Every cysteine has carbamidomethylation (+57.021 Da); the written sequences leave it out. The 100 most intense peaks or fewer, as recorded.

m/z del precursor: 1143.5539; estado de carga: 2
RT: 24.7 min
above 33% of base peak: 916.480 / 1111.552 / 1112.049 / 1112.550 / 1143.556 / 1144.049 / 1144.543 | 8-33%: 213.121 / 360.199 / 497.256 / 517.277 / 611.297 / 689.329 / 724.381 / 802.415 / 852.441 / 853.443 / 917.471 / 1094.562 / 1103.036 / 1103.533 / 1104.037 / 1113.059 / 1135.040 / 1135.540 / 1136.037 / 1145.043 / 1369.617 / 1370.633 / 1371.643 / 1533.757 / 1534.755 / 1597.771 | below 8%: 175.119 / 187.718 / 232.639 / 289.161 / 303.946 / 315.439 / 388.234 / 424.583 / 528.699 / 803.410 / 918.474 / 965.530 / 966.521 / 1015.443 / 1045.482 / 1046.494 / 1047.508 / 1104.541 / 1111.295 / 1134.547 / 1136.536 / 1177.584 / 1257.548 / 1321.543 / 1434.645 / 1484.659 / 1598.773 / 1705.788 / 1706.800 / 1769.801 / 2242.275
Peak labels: 175.119 (y1 +R), 289.161 (y2 +N), 360.199 (y3 +A), 497.256 (y4 +H), 611.297 (y5 +N), 724.381 (y6 +L), 852.441 (y7 +Q), 965.530 (y8 +I), 1094.562 (y9 +E), 1370.633 (y11 +EM[Oxidation]), 1484.659 (y12 +N), 1597.771 (y13 +L), 1769.801 (y15 +GD), 1015.443 (y17²⁺ +ME), 388.234 (b3 +KKM), 517.277 (b4 +E), 689.329 (b6 +GD), 802.415 (b7 +L), 1045.482 (b9 +NE), 1321.543 (b11 +M[Oxidation]E), 1434.645 (b12 +I), 1111.552 (parent-CH4SO²⁺), 1134.547 (parent-H2O²⁺), 1135.040 (parent-NH3²⁺), 853.443 (y7 isotope), 1046.494 (b9 isotope), 1112.049 (parent-CH4SO²⁺ isotope), 1112.550 (parent-CH4SO²⁺ 2nd isotope), 1113.059 (parent-CH4SO²⁺ 3rd isotope), 1135.540 (parent-NH3²⁺ isotope), 1136.037 (parent-NH3²⁺ 2nd isotope), 1136.536 (parent-NH3²⁺ 3rd isotope), 1371.643 (y11 isotope), 1598.773 (y13 isotope)
ID: KKMEGDLNEM[Oxidation]EIQLNHANR
P(correct): 99%
Other possibilities: n/a
Calculated mass: 2285.0892 Da
Error: +1.7 ppm
Cleavages seen: 16 of 18
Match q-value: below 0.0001
Neutral mass: 2285.093 Da

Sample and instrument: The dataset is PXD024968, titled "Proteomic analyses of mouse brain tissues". This sample is of Mus musculus origin. Protease for the digest: trypsin. For these measurements the instrument was Q Exactive HF and fragmentation was done by HCD.